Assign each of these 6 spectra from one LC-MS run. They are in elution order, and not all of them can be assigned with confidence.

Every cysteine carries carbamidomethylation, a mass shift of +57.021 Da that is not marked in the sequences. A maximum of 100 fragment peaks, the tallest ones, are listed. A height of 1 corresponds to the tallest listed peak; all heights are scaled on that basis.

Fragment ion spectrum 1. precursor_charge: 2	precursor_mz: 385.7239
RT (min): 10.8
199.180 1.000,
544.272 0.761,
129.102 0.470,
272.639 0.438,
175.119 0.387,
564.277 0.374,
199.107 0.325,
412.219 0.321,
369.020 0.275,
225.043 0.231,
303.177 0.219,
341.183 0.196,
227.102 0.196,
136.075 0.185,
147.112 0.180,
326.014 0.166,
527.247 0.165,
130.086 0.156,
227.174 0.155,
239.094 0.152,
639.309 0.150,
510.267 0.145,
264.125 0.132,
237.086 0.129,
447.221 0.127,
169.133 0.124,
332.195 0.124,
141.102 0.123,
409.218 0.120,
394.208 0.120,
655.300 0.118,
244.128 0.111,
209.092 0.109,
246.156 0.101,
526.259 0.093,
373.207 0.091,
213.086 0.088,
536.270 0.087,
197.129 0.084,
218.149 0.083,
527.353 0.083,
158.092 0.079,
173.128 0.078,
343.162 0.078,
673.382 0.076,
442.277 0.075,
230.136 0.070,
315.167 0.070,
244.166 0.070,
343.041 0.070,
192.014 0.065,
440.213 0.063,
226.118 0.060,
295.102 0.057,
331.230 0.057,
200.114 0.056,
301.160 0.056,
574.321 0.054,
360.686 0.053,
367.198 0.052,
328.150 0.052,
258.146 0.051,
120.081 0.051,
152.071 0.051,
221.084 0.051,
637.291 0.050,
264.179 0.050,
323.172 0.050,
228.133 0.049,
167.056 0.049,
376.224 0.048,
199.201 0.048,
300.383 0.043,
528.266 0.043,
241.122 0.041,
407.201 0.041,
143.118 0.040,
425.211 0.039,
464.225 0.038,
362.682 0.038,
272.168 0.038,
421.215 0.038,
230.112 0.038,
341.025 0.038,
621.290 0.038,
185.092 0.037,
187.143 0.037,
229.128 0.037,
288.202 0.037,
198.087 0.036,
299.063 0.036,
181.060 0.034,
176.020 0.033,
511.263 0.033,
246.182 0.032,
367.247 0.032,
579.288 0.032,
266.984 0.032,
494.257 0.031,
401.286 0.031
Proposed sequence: PVENLAK
Confidence in the match: 50%
Annotated peaks: y1-18 = 129.102 | y1-17 = 130.086 | y1 = 147.112 | a2 = 169.133 | b2 = 197.129 | y2 = 218.149 | y3 = 331.230 | a4 = 412.219 | b4 = 440.213 | b5-17 = 536.270 | y5 = 574.321 | y6 = 673.382

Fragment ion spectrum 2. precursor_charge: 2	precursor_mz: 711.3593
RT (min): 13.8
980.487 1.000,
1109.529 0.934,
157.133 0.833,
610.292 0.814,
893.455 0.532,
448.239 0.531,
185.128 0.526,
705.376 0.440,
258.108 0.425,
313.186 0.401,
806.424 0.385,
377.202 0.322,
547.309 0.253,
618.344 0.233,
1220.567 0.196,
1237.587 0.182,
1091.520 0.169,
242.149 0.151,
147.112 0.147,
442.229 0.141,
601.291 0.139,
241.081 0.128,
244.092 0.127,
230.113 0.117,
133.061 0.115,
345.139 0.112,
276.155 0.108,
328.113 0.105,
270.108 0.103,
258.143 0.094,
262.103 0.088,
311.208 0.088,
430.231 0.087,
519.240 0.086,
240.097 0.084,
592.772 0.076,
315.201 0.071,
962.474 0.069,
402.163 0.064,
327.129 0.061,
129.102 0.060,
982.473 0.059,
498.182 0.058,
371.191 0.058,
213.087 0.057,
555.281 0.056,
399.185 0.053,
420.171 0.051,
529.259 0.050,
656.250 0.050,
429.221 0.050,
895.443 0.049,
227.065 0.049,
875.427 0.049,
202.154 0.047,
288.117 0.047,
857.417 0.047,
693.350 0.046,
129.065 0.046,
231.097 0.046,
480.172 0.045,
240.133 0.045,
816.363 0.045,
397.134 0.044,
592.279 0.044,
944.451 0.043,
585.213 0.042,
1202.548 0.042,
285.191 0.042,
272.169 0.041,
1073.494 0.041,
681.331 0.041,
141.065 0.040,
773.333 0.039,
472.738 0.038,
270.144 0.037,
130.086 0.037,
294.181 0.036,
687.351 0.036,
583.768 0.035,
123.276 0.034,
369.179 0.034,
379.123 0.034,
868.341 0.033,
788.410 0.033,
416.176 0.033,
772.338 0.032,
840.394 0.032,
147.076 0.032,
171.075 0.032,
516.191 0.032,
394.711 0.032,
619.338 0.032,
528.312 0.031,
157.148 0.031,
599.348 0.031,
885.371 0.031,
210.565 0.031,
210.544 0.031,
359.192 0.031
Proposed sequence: ALQESSTSAVATEK
Confidence in the match: 99%
Annotated peaks: y1-18 = 129.102 | y1-17 = 130.086 | y1 = 147.112 | a2 = 157.133 | b2 = 185.128 | TE-18 internal = 213.087 | QE-28 internal = 230.113 | TE internal = 231.097 | QE-18 internal = 240.097 | LQ internal = 242.149 | QE internal = 258.108 | y2-18 = 258.143 | y2 = 276.155 | a3 = 285.191 | b3 = 313.186 | QES-18 internal = 327.129 | QES internal = 345.139 | y3-18 = 359.192 | LQE internal = 371.191 | y3 = 377.202 | y8-18^2 = 394.711 | y4-18 = 430.231 | b4 = 442.229 | y4 = 448.239 | b5 = 529.259 | y5 = 547.309 | y12-18^2 = 610.292 | y6 = 618.344 | y7 = 705.376 | y8-18 = 788.410 | y8 = 806.424 | y9 = 893.455 | y10-18 = 962.474 | y10 = 980.487 | y11-18 = 1091.520 | y11 = 1109.529 | y12-17 = 1220.567 | y12 = 1237.587

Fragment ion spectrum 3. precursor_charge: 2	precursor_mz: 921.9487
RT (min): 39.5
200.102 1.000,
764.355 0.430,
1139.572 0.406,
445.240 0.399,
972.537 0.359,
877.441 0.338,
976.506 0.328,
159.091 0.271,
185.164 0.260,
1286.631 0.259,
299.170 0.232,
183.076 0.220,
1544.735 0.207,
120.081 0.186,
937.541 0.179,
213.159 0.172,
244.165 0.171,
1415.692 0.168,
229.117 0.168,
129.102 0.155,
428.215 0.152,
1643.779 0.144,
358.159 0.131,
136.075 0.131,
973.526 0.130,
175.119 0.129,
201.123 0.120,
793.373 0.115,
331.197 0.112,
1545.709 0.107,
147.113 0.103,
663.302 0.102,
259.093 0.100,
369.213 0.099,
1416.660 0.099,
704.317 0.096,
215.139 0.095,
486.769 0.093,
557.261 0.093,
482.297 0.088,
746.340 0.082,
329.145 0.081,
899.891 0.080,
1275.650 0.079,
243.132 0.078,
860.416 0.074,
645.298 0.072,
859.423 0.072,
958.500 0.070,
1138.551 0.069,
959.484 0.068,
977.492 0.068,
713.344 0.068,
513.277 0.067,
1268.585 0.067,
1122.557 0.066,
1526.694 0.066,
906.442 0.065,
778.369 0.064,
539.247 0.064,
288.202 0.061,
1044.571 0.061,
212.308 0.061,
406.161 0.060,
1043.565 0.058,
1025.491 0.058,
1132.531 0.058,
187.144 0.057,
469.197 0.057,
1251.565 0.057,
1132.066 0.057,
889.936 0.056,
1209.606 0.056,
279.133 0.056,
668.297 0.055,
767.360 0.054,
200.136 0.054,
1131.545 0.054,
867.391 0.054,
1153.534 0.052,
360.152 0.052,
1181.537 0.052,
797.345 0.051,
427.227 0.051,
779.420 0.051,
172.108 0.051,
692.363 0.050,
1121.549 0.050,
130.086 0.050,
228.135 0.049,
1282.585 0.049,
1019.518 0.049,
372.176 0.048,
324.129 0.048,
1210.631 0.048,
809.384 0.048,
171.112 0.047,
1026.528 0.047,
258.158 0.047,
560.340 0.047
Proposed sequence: AQVEEFYVITW[Dioxidation]NSPK
Confidence in the match: 90%
Annotated peaks: F immonium = 120.081 | y1-18 = 129.102 | y1-17 = 130.086 | Y immonium = 136.075 | y1 = 147.113 | W immonium = 159.091 | a2 = 172.108 | b2-17 = 183.076 | VI-28 internal = 185.164 | IT-28 internal = 187.144 | b2 = 200.102 | VE-28 internal = 201.123 | VI internal = 213.159 | IT internal = 215.139 | QV internal = 228.135 | VE internal = 229.117 | y2 = 244.165 | EE internal = 259.093 | b3 = 299.170 | y3 = 331.197 | VEE internal = 358.159 | EEF internal = 406.161 | y4-18 = 427.227 | b4 = 428.215 | y4 = 445.240 | b5-18 = 539.247 | b5 = 557.261 | y5-18 = 645.298 | y5 = 663.302 | b6 = 704.317 | y6-18 = 746.340 | y6 = 764.355 | y7-18 = 859.423 | y7-17 = 860.416 | b7 = 867.391 | y7 = 877.441 | y8-18 = 958.500 | y8-17 = 959.484 | y8 = 976.506 | y9-18 = 1121.549 | y9-17 = 1122.557 | y9 = 1139.572 | y10 = 1286.631 | y11 = 1415.692 | y12-18 = 1526.694 | y12 = 1544.735 | y13 = 1643.779

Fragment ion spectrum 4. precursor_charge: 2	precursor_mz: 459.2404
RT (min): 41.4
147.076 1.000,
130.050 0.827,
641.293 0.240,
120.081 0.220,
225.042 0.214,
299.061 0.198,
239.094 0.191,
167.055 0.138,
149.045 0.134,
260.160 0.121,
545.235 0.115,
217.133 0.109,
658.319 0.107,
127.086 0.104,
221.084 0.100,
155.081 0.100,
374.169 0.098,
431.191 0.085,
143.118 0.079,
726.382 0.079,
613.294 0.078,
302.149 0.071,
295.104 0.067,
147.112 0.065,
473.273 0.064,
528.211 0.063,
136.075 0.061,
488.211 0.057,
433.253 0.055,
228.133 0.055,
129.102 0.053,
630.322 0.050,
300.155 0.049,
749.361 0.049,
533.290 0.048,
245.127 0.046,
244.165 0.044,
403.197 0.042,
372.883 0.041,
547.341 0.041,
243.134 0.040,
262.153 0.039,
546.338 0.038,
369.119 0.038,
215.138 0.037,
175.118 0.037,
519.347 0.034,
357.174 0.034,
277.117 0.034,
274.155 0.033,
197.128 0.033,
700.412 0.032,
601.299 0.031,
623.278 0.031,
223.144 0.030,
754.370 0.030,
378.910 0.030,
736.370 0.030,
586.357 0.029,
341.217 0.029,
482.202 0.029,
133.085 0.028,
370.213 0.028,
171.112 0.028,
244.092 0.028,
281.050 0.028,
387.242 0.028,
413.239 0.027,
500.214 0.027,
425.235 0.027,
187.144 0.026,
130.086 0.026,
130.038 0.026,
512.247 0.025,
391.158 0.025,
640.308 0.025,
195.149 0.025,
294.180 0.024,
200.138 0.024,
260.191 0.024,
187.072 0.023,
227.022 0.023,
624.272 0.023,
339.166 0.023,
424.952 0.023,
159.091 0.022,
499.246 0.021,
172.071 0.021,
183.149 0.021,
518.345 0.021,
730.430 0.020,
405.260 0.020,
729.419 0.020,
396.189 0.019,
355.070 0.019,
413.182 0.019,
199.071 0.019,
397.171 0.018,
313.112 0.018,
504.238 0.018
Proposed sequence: GPFENLLQ
Confidence in the match: 99%
Annotated peaks: F immonium = 120.081 | a2 = 127.086 | y1-17 = 130.050 | y1 = 147.076 | b2 = 155.081 | NL-28 internal = 200.138 | PF-28 internal = 217.133 | NL internal = 228.133 | y2-17 = 243.134 | EN internal = 244.092 | PF internal = 245.127 | y2 = 260.160 | a3 = 274.155 | FE internal = 277.117 | b3 = 302.149 | ENL-18 internal = 339.166 | NLL internal = 341.217 | ENL internal = 357.174 | PFE internal = 374.169 | FEN internal = 391.158 | a4 = 403.197 | b4-18 = 413.182 | b4 = 431.191 | PFEN internal = 488.211 | b5-17 = 528.211 | b5 = 545.235 | PFENL internal = 601.299 | a6 = 630.322 | b6-18 = 640.308 | b6-17 = 641.293 | b6 = 658.319 | b7-17 = 754.370

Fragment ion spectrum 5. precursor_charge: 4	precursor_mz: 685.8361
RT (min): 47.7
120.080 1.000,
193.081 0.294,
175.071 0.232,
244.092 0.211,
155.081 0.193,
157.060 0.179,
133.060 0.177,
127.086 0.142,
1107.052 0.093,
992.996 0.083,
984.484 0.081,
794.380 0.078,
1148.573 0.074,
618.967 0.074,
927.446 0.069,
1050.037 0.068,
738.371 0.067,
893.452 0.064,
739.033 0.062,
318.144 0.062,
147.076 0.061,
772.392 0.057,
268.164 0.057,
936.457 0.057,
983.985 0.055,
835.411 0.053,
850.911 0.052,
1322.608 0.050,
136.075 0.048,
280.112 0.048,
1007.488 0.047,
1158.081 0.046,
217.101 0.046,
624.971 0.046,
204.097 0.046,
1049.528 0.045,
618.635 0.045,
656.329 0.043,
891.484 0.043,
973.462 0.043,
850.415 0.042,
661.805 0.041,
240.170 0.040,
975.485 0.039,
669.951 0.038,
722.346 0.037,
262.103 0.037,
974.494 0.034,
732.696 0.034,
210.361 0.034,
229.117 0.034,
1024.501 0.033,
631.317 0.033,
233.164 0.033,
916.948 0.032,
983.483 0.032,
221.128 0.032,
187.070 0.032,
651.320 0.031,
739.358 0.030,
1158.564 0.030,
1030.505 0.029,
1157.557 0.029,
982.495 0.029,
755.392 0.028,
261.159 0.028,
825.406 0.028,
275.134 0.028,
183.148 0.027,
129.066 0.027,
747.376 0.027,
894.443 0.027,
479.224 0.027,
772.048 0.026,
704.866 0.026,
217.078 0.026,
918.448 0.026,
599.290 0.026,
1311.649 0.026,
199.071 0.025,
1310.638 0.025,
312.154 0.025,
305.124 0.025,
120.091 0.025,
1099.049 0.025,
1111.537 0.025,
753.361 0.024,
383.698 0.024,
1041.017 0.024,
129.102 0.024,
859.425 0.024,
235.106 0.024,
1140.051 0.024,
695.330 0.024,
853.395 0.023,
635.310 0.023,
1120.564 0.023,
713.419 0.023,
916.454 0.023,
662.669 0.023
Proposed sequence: GPLNNWATH[Oxidation]LSDPLHTTIIDTFSSS
Confidence in the match: 40%
Not ruled out: GPLNNW[Oxidation]ATHLSDPLHTTIIDTFSSS, probability 25%
The peaks do not settle the modification site.
Annotated peaks, assuming the first: F immonium = 120.080 | a2 = 127.086 | b2 = 155.081 | y2-18 = 175.071 | y2 = 193.081 | ID internal = 229.117 | FS internal = 235.106 | a3 = 240.170 | y3-18 = 262.103 | b3 = 268.164 | y3 = 280.112 | b5-17 = 479.224 | b12^2 = 661.805 | b20^3 = 738.371 | b7 = 753.361 | b21^3 = 772.048 | b15^2 = 835.411 | b17-18^2 = 927.446 | b17^2 = 936.457 | b18-18^2 = 983.985 | b18-17^2 = 984.484 | b18^2 = 992.996 | b9 = 1007.488 | b19-17^2 = 1041.017 | b19^2 = 1049.528 | b19^2+i = 1050.037 | b20^2 = 1107.052 | b10 = 1120.564 | b21-18^2 = 1148.573 | b21^2 = 1157.557 | b12 = 1322.608

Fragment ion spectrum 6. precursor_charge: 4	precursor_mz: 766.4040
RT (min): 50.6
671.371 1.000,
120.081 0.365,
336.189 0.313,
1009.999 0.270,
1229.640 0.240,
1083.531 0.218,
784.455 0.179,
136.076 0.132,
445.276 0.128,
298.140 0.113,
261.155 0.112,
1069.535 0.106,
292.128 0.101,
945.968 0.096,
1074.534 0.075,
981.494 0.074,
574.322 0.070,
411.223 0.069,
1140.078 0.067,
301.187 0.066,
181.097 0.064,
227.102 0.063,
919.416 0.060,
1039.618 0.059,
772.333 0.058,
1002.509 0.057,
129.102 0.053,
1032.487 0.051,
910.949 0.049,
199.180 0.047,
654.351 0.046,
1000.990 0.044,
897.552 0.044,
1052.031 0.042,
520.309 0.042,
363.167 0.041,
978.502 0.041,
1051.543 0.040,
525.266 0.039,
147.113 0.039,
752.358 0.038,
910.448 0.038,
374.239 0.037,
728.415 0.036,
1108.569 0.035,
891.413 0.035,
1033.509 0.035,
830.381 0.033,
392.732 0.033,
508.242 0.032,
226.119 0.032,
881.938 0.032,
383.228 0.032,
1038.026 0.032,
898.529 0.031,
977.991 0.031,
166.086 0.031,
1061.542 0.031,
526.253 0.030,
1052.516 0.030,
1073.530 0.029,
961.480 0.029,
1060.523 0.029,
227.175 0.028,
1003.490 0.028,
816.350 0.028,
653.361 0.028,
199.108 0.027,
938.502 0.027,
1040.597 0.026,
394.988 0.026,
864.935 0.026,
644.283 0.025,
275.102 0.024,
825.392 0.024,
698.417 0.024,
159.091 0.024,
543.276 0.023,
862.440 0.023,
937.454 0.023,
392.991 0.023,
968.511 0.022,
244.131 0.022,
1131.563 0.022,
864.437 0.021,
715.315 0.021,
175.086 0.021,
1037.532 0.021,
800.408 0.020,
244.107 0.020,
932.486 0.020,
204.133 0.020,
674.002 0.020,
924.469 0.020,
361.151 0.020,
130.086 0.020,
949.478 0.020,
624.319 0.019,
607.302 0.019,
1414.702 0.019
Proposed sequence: YQAFELIHARW[Oxidation]AM[Oxidation]LGAAGFIIPEALNK
Confidence in the match: 70%
Annotated peaks: F immonium = 120.081 | y1-18 = 129.102 | y1-17 = 130.086 | Y immonium = 136.076 | y1 = 147.113 | W immonium = 159.091 | PE-28 internal = 199.108 | LI-28 internal = 199.180 | PE internal = 227.102 | LI internal = 227.175 | y2-17 = 244.131 | y2 = 261.155 | b2-17 = 275.102 | b2 = 292.128 | PEA internal = 298.140 | y6^2 = 336.189 | b3 = 363.167 | y3 = 374.239 | y7^2 = 392.732 | IPEA internal = 411.223 | y4 = 445.276 | PEALN internal = 525.266 | y5 = 574.322 | b15^3 = 607.302 | y6-18 = 653.361 | y6-17 = 654.351 | y6 = 671.371 | b6 = 752.358 | y7 = 784.455 | b13^2 = 825.392 | b14^2 = 881.938 | b15^2 = 910.448 | b15^2+i = 910.949 | b16-17^2 = 937.454 | b16^2 = 945.968 | b17^2 = 981.494 | b18-18^2 = 1000.990 | b8 = 1002.509 | b18^2 = 1009.999 | b9 = 1073.530 | b19-18^2 = 1074.534 | b19^2 = 1083.531 | b20-17^2 = 1131.563 | b20^2 = 1140.078 | b10 = 1229.640 | b11-17 = 1414.702

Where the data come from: Sample: Arabidopsis thaliana. Recorded for this sample: strain: Col-0; genotype: wild type; material: thylakoid grana fraction. Proteins were digested with trypsin. The instrument was Q Exactive, and the fragmentation method was HCD.